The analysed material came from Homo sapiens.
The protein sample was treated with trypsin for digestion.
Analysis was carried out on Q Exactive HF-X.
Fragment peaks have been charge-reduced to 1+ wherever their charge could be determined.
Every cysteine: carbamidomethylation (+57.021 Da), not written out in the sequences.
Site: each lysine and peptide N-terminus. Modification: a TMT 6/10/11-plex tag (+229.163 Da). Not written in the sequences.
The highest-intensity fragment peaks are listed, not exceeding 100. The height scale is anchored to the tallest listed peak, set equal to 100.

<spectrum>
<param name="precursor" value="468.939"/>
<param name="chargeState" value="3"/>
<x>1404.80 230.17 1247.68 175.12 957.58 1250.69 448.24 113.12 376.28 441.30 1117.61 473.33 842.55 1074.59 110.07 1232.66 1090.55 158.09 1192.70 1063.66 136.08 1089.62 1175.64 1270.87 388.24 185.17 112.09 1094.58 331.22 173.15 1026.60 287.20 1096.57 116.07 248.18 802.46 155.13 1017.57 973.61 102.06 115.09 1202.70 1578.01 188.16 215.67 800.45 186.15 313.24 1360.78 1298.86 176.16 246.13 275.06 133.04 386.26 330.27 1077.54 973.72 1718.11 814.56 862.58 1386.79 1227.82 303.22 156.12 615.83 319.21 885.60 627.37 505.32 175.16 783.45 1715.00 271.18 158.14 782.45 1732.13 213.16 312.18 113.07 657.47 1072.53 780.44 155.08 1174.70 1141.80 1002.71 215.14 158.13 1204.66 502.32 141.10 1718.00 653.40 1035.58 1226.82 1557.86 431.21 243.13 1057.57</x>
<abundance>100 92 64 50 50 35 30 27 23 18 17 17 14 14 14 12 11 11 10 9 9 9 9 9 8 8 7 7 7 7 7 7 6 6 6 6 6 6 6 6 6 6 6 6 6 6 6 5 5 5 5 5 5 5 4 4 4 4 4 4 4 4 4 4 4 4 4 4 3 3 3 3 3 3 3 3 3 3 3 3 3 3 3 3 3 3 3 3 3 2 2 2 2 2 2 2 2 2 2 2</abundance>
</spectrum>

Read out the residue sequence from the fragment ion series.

The precursor has m/z 468.939 and charge 3+, which gives a neutral mass of 1403.795 Da.

y series (read from the C-terminus; start 19.018, water plus a proton):
y1 175.12: +156.10 = R
y3 448.24: +273.12 = a gap that may be C(+57.02) + L/I, or S + W (this step gives no order)
y 1017.57: +569.33 = a gap, not read here
y 1074.59: +57.02 = G
Last y ion to MH+: 330.21 = T with the terminal +229.16

With a proton (1.007) as the starting point, the b ladder from the N-terminus reads:
b1 331.22: +330.21 = T with the terminal +229.16
b2 388.24: +57.02 = G
b4 842.55: +454.31 = a gap that may be K(+229.16) + P (this step gives no order)
b5 957.58: +115.03 = D
b6 1117.61: +160.03 = C(+57.02)
Subtract the last b ion from the whole peptide (MH+, less water): 269.18 = a gap that may be L/I + R (this step gives no order)

Across the two ladders, b 1117.61 to the complement of y 175.12: 113.08 = L/I

That gives TG<gap 454.31>DCLR; these steps do not settle the rest. Leu and Ile weigh the same, so both are written L.

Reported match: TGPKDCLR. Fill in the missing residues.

454.31: PK(tmt), 454.311 by calculation
The peptide's calculated mass is 1403.796 Da.

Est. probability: 0.99
Assigned peaks: 1404.80 parent | 230.17 cleaved tag | 175.12 y1 | 957.58 b5 | 448.24 y3 | 1117.61 b6 | 842.55 b4 | 1074.59 y7 | 158.09 y1-NH3 | 1089.62 a6 | 388.24 b2 | 112.09 imm(R-NH3) | 331.22 b1 | 1017.57 y6 | 133.04 imm(C(cam)) | 814.56 a4 | 303.22 a1 | 627.37 internal GPKD | 271.18 y2-NH3 | 431.21 y3-NH3 | 1057.57 y7-NH3